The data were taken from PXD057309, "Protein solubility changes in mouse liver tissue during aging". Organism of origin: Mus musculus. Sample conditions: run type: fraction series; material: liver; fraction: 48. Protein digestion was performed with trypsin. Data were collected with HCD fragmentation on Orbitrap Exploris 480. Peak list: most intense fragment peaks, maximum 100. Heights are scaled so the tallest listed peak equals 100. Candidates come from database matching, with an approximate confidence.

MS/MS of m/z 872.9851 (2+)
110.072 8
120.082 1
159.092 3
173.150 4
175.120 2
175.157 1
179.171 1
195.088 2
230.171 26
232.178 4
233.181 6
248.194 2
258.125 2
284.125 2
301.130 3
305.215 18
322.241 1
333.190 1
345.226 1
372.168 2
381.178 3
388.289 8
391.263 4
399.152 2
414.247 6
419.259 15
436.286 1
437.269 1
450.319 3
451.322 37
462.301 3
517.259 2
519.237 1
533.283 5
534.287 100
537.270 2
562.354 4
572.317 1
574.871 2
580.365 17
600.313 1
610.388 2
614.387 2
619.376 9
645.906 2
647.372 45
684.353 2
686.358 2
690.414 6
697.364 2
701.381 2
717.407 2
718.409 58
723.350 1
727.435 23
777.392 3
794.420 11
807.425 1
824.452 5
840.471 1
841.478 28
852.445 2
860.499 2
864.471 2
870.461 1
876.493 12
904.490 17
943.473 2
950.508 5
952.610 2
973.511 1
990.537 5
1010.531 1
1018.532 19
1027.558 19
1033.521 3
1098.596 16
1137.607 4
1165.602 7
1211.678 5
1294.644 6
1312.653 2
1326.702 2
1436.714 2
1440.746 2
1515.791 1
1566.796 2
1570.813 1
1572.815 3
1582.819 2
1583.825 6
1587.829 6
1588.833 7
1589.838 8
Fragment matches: 120.082 -> F immonium, 159.092 -> W immonium, 258.125 -> internal AW, 301.130 -> internal WN, 305.215 -> intact tag, 372.168 -> internal AWN, 391.263 -> a_1, 419.259 -> b_1, 451.322 -> y_1, 517.259 -> b_2-NH3, 519.237 -> internal AWNF, 534.287 -> b_2, 562.354 -> y_2-H2O, 580.365 -> y_2, 619.376 -> a_3, 647.372 -> b_3, 690.414 -> a_4, 701.381 -> b_4-NH3, 718.409 -> b_4, 727.435 -> y_3, 824.452 -> y_4-NH3, 841.478 -> y_4, 864.471 -> precursor-NH3²⁺, 876.493 -> a_5, 904.490 -> b_5, 990.537 -> a_6, 1010.531 -> y_5-NH3, 1018.532 -> b_6, 1027.558 -> y_5, 1098.596 -> y_6, 1137.607 -> a_7, 1165.602 -> b_7, 1211.678 -> y_7, 1294.644 -> b_8, 1326.702 -> y_8
Proposed sequence: [+304.2071]-NDIAWNFEK[+304.2071] (99%)
Mods: a TMTpro tag on the N-terminus and a TMTpro tag on K9
Molecular formula: C68[13C]14H123N15[15N]4O22
Monoisotopic mass: 1743.9441 Da
Matched intensity: 73%
Backbone bonds with an ion: 8 of 8
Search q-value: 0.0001
Precursor neutral mass: 1743.956 Da